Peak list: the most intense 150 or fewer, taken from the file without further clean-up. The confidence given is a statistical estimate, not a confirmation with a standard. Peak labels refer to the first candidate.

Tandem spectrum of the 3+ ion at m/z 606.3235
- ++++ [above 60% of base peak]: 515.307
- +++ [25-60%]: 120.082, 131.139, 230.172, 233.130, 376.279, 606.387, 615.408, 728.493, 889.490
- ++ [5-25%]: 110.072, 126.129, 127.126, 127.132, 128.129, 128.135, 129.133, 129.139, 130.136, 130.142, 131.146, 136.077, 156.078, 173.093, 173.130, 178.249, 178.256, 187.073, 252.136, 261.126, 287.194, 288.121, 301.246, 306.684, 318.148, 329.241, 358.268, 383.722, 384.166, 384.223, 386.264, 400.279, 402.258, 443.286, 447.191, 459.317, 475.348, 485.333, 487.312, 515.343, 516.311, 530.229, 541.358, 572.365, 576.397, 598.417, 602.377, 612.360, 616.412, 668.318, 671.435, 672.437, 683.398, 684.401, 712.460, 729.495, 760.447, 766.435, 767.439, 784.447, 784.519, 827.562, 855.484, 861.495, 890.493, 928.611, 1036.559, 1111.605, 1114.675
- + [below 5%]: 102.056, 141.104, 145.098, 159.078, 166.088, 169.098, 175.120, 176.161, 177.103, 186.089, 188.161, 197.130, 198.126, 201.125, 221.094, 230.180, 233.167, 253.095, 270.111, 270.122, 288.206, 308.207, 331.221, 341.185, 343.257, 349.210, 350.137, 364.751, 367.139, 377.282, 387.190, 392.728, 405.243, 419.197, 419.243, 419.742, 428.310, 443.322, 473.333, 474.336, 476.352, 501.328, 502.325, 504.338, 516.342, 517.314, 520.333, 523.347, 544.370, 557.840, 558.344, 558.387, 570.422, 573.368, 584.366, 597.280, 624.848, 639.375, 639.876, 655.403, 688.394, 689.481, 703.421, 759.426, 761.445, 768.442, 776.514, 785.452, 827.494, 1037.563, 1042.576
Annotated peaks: 156.078 y1 +H, 270.122 y2 +N, 384.166 y3 +N, 597.280 y5 +NV, 668.318 y6 +A, 331.221 b1 +(+229.16)-T, 402.258 b2 +A, 515.343 b3 +L, 602.377 b4 +S, 703.421 b5 +T, 760.447 b6 +G, 889.490 b7 +E, 1036.559 b8 +F, 253.095 y2-NH3, 367.139 y3-NH3, 584.366 b4-H2O, 861.495 a7, 102.056 imm E, 110.072 imm H, 120.082 imm F, 230.172 tag ion, 126.129 reporter, 127.126 reporter, 127.132 reporter, 128.129 reporter, 128.135 reporter, 129.133 reporter, 129.139 reporter, 130.136 reporter, 130.142 reporter, 131.139 reporter, 131.146 reporter, 516.342 b3 isotope, 761.445 b6 isotope, 890.493 b7 isotope, 1037.563 b8 isotope
Candidate: (+229.16)-TALSTGEFIANVNNH
Confidence: almost certain
Mods: a TMT 6/10/11-plex tag on the N-terminus; Calculated mass: 1815.9318 Da; Backbone bonds with an ion: 13 of 14; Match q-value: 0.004; Neutral mass: 1815.949 Da; Specificity: one end was not made by the enzyme

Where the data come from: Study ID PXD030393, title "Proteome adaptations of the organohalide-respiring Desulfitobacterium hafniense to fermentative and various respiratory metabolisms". The sample originates from Desulfitobacterium hafniense DCB-2. Sample conditions: strain: DCB-2; material: cells; extract: OFF-Gel peptide fraction; fraction: 05. The peptides result from digestion with trypsin. Spectra were recorded on Orbitrap Fusion Lumos using HCD fragmentation.